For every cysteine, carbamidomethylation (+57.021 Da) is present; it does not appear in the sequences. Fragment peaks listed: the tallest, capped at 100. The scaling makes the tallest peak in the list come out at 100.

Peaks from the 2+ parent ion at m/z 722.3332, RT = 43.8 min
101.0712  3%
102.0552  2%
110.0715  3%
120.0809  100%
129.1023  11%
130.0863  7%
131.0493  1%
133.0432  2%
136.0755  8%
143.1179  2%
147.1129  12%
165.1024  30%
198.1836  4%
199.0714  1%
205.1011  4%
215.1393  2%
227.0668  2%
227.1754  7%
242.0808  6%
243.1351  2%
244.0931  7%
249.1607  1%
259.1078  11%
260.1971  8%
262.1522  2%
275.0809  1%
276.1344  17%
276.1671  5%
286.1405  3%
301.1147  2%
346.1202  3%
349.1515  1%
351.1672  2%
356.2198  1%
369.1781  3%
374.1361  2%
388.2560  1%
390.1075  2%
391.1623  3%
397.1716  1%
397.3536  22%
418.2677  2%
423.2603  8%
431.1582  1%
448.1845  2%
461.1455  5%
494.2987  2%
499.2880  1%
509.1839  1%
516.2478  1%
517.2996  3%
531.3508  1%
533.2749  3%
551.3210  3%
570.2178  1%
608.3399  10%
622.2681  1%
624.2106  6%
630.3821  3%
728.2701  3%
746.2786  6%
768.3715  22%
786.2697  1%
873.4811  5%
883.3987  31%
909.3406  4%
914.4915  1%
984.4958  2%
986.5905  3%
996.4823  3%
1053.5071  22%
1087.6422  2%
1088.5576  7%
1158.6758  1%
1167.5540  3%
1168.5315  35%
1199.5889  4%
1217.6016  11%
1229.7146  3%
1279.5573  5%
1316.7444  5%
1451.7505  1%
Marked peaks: 147.1129 y1; 260.1971 y2; 423.2603 y3; 494.2987 y4; 551.3210 y5; 608.3399 y6; 768.3715 y7; 883.3987 y8; 996.4823 y9; 1053.5071 y10; 1168.5315 y11; 276.1344 b2; 391.1623 b3; 448.1845 b4; 129.1023 y1-H2O; 130.0863 y1-NH3; 259.1078 b2-NH3; 374.1361 b3-NH3; 431.1582 b4-NH3; 244.0931 internal QD; 275.0809 internal CGG; 286.1405 internal DGI; 301.1147 internal QDG; 346.1202 internal CGGA; 349.1515 internal GGAY; 390.1075 internal DCGG; 101.0712 immonium Q; 120.0809 immonium F; 133.0432 immonium C(cam); 136.0755 immonium Y
Best match: FQDGIDCGGAYIK
P(correct): 99%
PTMs: only the fixed ones; Calculated monoisotopic mass: 1442.6500 Da; Error: +1.3 ppm; Cleavages seen: 11 of 12; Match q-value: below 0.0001; From protein: SmIrV1 protein (Q04702); Protein's organism: Schistosoma mansoni
Further peaks fit a co-eluting peptide: KSAATLNEVITGIK (2+), giving 418.2677 y4; 531.3508 y5; 914.4915 b9; 986.5905 y9; 1087.6422 y10; 1158.6758 y11; 1229.7146 y12; 1316.7444 y13

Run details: The sample was obtained from Schistosoma mansoni. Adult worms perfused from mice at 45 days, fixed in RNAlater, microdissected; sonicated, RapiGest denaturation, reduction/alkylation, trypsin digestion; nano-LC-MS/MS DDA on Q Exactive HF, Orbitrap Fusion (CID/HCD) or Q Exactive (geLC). Sample details: material: esophageal fragment; time: adult, 45 days after mouse infection. Digestion: trypsin.